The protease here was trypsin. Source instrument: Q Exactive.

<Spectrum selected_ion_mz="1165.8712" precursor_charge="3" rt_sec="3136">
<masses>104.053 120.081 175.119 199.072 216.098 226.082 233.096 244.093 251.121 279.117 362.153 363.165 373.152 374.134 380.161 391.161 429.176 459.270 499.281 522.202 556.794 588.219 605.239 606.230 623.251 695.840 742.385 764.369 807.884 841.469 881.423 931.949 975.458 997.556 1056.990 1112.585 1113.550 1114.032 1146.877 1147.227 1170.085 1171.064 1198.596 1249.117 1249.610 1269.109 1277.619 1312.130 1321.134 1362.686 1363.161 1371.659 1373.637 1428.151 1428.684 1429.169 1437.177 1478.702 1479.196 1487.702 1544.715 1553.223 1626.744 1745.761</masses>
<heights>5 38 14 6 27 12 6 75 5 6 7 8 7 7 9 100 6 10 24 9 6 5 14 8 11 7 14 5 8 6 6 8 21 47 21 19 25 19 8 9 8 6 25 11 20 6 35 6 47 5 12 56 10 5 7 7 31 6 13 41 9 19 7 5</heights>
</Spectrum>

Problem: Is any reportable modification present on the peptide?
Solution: No, none.

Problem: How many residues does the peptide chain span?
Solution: 31 residues long.

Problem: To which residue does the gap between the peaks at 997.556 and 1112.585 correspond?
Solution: The residue mass of aspartate (D) is 115.027, which matches the gap of 115.029.

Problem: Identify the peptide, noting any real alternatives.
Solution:
1) NEFMTMTSGTGLLYSTFSHYDDVRPGEVGQR (0.99)

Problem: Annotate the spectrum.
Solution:
175.12: y(1) +R
459.27: y(4) +VGQ
742.39: y(7) +PGE
997.56: y(9) +VR
499.28: y(9)^2+
1112.59: y(10) +D
556.79: y(10)^2+
695.84: y(12)^2+ +YD
764.37: y(13)^2+ +H
807.88: y(14)^2+ +S
881.42: y(15)^2+ +F
931.95: y(16)^2+ +T
975.46: y(17)^2+ +S
1056.99: y(18)^2+ +Y
1170.09: y(20)^2+ +LL
1198.60: y(21)^2+ +G
1249.12: y(22)^2+ +T
1277.62: y(23)^2+ +G
1321.13: y(24)^2+ +S
1371.66: y(25)^2+ +T
1437.18: y(26)^2+ +M
1487.70: y(27)^2+ +T
1553.22: y(28)^2+ +M
1626.74: y(29)^2+ +F
244.09: b(2) +NE
391.16: b(3) +F
522.20: b(4) +M
623.25: b(5) +T
1373.64: y(12)-NH3
1269.11: y(23)-NH3^2+
1312.13: y(24)-H2O^2+
1363.16: y(25)-NH3^2+
1478.70: y(27)-H2O^2+
1479.20: y(27)-NH3^2+
1544.72: y(28)-NH3^2+
226.08: b(2)-H2O
373.15: b(3)-H2O
374.13: b(3)-NH3
605.24: b(5)-H2O
606.23: b(5)-NH3
216.10: a(2)
363.17: a(3)
233.10: int(MT)
251.12: int(FM-CO)
279.12: int(FM)
362.15: int(FMT-H2O)
380.16: int(FMT)
104.05: immonium M
120.08: immonium F
1249.61: y(22)^2+ isotope